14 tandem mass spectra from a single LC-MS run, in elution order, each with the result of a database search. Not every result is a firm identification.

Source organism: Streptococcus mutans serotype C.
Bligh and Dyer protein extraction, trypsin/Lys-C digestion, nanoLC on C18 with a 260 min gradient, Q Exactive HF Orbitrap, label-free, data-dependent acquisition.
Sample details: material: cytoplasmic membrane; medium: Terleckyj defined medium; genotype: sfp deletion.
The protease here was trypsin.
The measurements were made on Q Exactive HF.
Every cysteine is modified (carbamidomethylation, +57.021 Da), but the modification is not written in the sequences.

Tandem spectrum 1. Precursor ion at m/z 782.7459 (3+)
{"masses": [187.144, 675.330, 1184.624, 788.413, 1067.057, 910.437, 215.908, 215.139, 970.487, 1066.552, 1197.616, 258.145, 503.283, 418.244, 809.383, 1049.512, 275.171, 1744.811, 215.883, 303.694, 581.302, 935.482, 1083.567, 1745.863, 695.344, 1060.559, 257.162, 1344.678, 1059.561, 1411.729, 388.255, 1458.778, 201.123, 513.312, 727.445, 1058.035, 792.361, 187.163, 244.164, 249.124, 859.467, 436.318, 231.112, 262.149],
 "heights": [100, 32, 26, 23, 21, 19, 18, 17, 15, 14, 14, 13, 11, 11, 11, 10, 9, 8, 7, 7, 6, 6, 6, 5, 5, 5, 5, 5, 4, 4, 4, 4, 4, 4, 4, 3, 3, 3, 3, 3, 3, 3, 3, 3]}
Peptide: TISGLVRPSSGEINFLGN(+0.98)DIQK [0.90]
Mods: deamidation on N18 | Theoretical neutral mass: 2345.2227 Da | Matched intensity: 60% | Bond coverage: 9 of 21 | Organism: Streptococcus mutans
Annotated peaks: 187.144 is a2; 201.123 is internal IS; 215.139 is b2; 257.162 is y2-H2O; 258.145 is y2-NH3; 275.171 is y2; 388.255 is y3; 503.283 is y4; 675.330 is y6; 727.445 is b7; 788.413 is y7; 935.482 is y8; 1058.035 is y20-NH3++; 1066.552 is y20++; 1067.057 is y20++ isotope; 1184.624 is b12

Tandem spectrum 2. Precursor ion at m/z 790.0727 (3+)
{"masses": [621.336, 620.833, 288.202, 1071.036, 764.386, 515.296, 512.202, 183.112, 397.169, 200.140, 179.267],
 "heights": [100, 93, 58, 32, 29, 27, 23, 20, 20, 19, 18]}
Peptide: Q(+0.98)VDADVLVATDPDADRLGVEIR [0.20] / QVDADVLVATDPDADRLGVEIR selected as M+1 [0.10] / anything else [0.70]
Annotated peaks (top candidate): 288.202 is y2; 397.169 is b4-H2O; 512.202 is b5-H2O; 620.833 is y11++; 621.336 is y11++ isotope; 764.386 is y14++

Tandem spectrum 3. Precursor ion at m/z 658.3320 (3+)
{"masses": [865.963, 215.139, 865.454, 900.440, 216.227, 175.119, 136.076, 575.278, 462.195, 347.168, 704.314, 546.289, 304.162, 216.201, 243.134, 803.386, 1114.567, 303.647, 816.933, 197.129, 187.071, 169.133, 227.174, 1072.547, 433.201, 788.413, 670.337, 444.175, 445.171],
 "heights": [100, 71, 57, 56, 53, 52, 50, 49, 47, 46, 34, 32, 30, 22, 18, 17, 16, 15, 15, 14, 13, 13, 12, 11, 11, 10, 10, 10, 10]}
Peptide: ADSSTILIANSPVELN(+0.98)GDR [0.90]
Mods: deamidation on N16 | Theoretical neutral mass: 1971.9749 Da | Matched intensity: 33% | Bond coverage: 7 of 18 | Organism: Streptococcus mutans
Annotated peaks: 175.119 is y1; 187.071 is b2; 347.168 is y3; 444.175 is b5-H2O; 445.171 is y4-NH3; 462.195 is y4; 670.337 is b7-H2O; 704.314 is y6; 803.386 is y7; 900.440 is y8

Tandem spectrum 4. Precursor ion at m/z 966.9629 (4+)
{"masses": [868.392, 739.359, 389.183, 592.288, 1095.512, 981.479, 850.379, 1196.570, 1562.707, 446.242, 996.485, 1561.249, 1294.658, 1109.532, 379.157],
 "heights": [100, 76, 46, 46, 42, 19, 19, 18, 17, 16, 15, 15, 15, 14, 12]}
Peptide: LPDYLHQELLAM(+15.99)DEKTKEDAFYTNLEFGTAGMR selected as M+2 [0.85] / anything else [0.15]
Mods: oxidation on M12 | Theoretical neutral mass: 3861.8230 Da | Matched intensity: 78% | Bond coverage: 8 of 32 | Organism: Streptococcus mutans
Annotated peaks: 379.157 is internal YTN; 592.288 is y6; 739.359 is y7; 850.379 is y8-H2O; 868.392 is y8; 981.479 is y9; 996.485 is b8; 1095.512 is y10; 1196.570 is y11; 1562.707 is y27++

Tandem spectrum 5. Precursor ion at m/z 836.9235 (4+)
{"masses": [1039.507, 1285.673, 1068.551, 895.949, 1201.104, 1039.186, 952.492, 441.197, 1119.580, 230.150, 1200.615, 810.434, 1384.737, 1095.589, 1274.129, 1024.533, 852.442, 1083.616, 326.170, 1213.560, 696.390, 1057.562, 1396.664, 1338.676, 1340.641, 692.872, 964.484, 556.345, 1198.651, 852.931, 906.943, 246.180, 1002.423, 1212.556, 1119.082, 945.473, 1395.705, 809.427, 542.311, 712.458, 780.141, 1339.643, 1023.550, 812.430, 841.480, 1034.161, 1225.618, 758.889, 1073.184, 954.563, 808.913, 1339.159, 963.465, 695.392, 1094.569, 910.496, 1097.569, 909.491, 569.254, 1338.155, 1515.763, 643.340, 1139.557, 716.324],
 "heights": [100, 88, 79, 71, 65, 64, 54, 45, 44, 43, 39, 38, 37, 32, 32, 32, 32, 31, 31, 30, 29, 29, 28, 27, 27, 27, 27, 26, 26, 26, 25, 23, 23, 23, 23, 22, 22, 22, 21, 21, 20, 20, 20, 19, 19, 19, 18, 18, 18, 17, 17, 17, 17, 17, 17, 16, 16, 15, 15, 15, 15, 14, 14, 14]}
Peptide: unassigned

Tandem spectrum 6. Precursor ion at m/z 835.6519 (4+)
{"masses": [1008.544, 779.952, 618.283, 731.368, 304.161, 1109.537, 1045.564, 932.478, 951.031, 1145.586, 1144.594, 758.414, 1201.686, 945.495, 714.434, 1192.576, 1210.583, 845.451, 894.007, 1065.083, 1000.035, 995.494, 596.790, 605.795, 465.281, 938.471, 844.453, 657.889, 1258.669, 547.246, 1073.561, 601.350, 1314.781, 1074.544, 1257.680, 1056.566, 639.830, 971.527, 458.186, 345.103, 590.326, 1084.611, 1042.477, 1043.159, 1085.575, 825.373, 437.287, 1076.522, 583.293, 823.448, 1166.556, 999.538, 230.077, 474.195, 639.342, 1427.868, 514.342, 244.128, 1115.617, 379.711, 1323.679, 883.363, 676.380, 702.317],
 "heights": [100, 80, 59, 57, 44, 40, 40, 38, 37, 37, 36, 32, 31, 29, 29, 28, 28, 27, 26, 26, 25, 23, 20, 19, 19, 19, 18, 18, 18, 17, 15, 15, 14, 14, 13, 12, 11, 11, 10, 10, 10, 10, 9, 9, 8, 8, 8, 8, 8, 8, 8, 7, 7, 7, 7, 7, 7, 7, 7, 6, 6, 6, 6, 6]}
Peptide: LTSDAQTGHQMTYQEFDKIAQTLIAQDER selected as M+1 [0.55] / LTSDAQ(+0.98)TGHQMTYQEFDKIAQTLIAQDER [0.10] / LTSDAQTGHQ(+0.98)MTYQEFDKIAQTLIAQDER [0.10] / LTSDAQTGHQMTYQ(+0.98)EFDKIAQTLIAQDER [0.10] / anything else [0.15]
Annotated peaks (top candidate): 304.161 is y2; 547.246 is y4; 618.283 is y5; 731.368 is y6; 844.453 is y7; 845.451 is y7 isotope; 945.495 is y8; 1073.561 is y9; 1076.522 is y18-NH3++; 1144.594 is y10; 1257.680 is y11

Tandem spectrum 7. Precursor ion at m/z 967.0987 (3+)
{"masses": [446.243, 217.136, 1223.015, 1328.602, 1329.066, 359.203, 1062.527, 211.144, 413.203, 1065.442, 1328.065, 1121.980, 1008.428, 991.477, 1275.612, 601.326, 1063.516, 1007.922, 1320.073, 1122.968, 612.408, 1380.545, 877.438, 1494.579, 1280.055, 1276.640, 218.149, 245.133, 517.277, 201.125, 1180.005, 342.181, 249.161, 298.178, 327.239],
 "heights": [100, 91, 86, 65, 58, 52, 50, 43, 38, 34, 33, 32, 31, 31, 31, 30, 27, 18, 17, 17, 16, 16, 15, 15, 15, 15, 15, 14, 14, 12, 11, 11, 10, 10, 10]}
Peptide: MLPISDLDADEASEDNVANFELEPSR with a sodium ion in place of a proton (+21.982 Da) (unlocalised) [0.40] / anything else [0.60]
Annotated peaks: 211.144 is internal LP; 217.136 is a2; 245.133 is b2; 342.181 is b3; 359.203 is y3; 413.203 is internal PISD; 601.326 is y5; 877.438 is y7; 991.477 is y8; 1007.922 is y18++; 1008.428 is y18++ isotope; 1062.527 is y9; 1065.442 is y19++; 1121.980 is y20++; 1223.015 is y22++; 1275.612 is y11; 1328.065 is y24++

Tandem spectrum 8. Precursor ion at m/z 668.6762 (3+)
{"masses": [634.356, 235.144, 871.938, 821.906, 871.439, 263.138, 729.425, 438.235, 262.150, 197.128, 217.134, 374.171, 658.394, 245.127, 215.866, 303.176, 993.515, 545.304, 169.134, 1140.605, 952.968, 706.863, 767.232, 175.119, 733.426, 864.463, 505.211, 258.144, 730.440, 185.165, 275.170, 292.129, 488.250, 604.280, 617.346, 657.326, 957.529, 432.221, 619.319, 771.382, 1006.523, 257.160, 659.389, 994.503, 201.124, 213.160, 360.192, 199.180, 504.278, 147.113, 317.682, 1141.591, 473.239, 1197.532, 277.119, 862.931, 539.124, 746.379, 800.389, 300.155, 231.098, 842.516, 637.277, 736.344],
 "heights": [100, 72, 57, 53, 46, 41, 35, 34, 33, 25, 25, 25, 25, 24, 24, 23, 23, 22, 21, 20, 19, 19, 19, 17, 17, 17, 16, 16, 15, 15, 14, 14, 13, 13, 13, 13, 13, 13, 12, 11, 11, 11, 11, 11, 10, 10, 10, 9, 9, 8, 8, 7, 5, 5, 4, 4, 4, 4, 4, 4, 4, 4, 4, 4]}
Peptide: VYVTEVVADNFQILESR with a sodium ion in place of a proton (+21.982 Da); the site is not settled [0.90]
Organism: Streptococcus mutans
Annotated peaks: 175.119 is y1; 235.144 is a2; 245.127 is b2-H2O; 262.150 is y2; 263.138 is b2; 374.171 is y3-NH3; 438.235 is y7-NH3++; 504.278 is y4; 657.326 is y11++; 706.863 is y12++; 771.382 is y13++; 821.906 is y14++; 862.931 is y15-NH3++; 871.439 is y15++; 871.938 is y15++ isotope; 952.968 is y16++; 1006.523 is y8

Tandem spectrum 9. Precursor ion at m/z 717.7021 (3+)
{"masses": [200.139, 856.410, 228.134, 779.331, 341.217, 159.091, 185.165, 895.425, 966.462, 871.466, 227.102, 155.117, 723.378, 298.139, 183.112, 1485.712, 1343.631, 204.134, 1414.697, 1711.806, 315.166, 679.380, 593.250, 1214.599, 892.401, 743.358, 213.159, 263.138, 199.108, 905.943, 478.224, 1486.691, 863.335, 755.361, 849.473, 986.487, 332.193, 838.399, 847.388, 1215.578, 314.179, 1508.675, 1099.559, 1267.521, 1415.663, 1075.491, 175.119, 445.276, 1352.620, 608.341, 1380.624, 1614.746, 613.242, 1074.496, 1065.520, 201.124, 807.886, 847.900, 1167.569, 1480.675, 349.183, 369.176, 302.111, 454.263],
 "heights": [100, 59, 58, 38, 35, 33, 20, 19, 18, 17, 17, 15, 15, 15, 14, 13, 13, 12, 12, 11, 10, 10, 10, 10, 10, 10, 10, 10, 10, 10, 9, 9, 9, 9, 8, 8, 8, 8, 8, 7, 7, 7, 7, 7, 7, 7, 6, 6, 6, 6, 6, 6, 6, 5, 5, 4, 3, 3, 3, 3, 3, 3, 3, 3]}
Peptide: NILVPEAAEDLDGLAYLQGK, carrying a sodium ion in place of a proton (+21.982 Da) at an undetermined site [0.90]
Organism: Streptococcus mutans
Annotated peaks: 185.165 is internal LV-CO; 199.108 is internal PE-CO; 200.139 is a2; 204.134 is y2; 213.159 is internal LV; 227.102 is internal PE; 228.134 is b2; 298.139 is internal PEA; 314.179 is y3-H2O; 315.166 is y3-NH3; 332.193 is y3; 341.217 is b3; 369.176 is internal PEAA; 445.276 is y4; 608.341 is y5; 679.380 is y6; 743.358 is y14++; 807.886 is y15++; 847.900 is y16-NH3++; 849.473 is y8; 856.410 is y16++; 905.943 is y17++; 1074.496 is b10; 1075.491 is b10 isotope; 1214.599 is y11; 1343.631 is y12; 1414.697 is y13; 1485.712 is y14; 1614.746 is y15; 1711.806 is y16

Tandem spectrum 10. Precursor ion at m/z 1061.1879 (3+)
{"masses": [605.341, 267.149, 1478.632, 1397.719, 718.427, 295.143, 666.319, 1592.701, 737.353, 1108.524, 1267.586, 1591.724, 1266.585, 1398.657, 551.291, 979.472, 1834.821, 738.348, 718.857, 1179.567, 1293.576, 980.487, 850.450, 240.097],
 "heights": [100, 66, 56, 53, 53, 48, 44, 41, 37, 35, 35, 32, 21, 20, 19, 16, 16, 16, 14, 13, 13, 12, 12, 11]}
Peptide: FFAENNLEAVLVNKLGEDDDNDIPAYVR selected as M+1 [0.50] / anything else [0.50]
Annotated peaks: 267.149 is a2; 295.143 is b2; 605.341 is y5; 718.427 is y6; 1108.524 is b20-H2O++; 1478.632 is y13; 1591.724 is y14

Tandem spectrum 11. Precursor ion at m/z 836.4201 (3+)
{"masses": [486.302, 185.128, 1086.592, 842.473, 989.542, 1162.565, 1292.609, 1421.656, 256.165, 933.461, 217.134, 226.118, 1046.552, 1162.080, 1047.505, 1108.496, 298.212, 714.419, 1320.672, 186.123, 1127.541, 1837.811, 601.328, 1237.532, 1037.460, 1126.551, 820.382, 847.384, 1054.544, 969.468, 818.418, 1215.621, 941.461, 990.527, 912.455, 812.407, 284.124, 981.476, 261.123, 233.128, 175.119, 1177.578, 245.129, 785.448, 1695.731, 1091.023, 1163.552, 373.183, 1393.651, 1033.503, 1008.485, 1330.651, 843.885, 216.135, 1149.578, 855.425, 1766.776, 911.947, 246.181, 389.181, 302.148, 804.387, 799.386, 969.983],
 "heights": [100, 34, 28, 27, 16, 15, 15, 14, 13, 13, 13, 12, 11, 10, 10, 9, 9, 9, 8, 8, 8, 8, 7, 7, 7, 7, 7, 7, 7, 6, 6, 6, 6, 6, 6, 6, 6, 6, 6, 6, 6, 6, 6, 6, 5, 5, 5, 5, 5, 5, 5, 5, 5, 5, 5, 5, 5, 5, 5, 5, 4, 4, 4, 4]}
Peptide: ALAADQDIILMDEPFGALDPITR with a sodium ion in place of a proton (+21.982 Da) (unlocalised) [0.90]
Organism: Streptococcus mutans
Annotated peaks: 175.119 is y1; 185.128 is b2; 186.123 is y3-H2O++; 217.134 is internal PF-CO; 245.129 is internal PF; 256.165 is b3; 302.148 is internal PFG; 373.183 is internal PFGA; 486.302 is y4; 601.328 is y5; 714.419 is y6; 785.448 is y7; 820.382 is b8; 842.473 is y8; 933.461 is b9; 969.468 is y17++; 989.542 is y9; 1033.503 is y18++; 1046.552 is b10; 1086.592 is y10; 1091.023 is y19++; 1126.551 is y20++; 1162.080 is y21++; 1177.578 is b11; 1215.621 is y11; 1292.609 is b12; 1330.651 is y12; 1421.656 is b13

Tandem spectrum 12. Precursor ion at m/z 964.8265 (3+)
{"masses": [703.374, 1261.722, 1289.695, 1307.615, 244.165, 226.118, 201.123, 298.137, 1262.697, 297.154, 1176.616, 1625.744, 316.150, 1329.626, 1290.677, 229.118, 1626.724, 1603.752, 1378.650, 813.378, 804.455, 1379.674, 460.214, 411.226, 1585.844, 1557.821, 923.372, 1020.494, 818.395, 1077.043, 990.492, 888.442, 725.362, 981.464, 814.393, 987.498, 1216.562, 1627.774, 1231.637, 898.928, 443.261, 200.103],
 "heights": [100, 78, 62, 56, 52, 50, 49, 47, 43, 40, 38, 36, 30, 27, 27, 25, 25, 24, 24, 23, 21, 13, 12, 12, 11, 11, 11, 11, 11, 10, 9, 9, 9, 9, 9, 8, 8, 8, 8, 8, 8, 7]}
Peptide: none found

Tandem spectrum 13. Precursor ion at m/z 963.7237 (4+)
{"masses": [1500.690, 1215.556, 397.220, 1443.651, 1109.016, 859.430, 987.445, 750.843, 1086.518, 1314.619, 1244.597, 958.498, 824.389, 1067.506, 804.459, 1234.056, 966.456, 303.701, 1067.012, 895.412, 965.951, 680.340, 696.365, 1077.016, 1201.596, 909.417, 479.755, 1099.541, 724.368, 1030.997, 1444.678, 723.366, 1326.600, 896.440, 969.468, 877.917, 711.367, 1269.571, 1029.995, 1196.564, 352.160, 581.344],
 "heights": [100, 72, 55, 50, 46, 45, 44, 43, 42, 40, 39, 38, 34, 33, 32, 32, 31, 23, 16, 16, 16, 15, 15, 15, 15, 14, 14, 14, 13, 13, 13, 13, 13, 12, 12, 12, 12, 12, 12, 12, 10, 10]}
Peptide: EIPIWIADYVLASYGTGAIM(+15.99)AVPAHDERDWEFAK selected as M+1 [0.60] / anything else [0.40]
Annotated peaks: 397.220 is internal PIW; 581.344 is internal PIWIA; 680.340 is y5; 696.365 is internal PIWIAD; 750.843 is y12++; 909.417 is y15++; 965.951 is y16++; 966.456 is y16++ isotope; 1029.995 is y18++; 1077.016 is y20-CH4SO++; 1109.016 is y20++; 1234.056 is y22++; 1269.571 is y23++; 1500.690 is y12

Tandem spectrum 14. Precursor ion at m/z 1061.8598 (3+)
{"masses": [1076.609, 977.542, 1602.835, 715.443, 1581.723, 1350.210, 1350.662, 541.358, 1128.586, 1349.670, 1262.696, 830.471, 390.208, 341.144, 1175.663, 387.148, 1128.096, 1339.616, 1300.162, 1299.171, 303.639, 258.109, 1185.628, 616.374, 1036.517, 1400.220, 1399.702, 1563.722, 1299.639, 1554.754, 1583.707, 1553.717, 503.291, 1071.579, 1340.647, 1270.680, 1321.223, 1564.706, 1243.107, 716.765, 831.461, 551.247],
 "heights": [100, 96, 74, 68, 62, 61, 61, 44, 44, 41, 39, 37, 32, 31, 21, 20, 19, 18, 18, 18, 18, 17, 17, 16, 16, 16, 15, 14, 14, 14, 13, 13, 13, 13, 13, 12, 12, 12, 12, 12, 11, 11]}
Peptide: EAGEVTLNDAIFGIEPNESVVFDVIISQR and a sodium ion in place of a proton (+21.982 Da), position not fixed by the fragments [0.90]
Organism: Streptococcus mutans
Annotated peaks: 258.109 is b3; 341.144 is internal PNE; 387.148 is b4; 390.208 is y3; 503.291 is y4; 616.374 is y5; 715.443 is y6; 830.471 is y7; 977.542 is y8; 1076.609 is y9; 1128.096 is y20++; 1175.663 is y10; 1262.696 is y11; 1299.171 is y23++; 1299.639 is b13-H2O; 1349.670 is y24++; 1563.722 is b15-H2O; 1564.706 is b15-NH3; 1581.723 is b15; 1602.835 is y14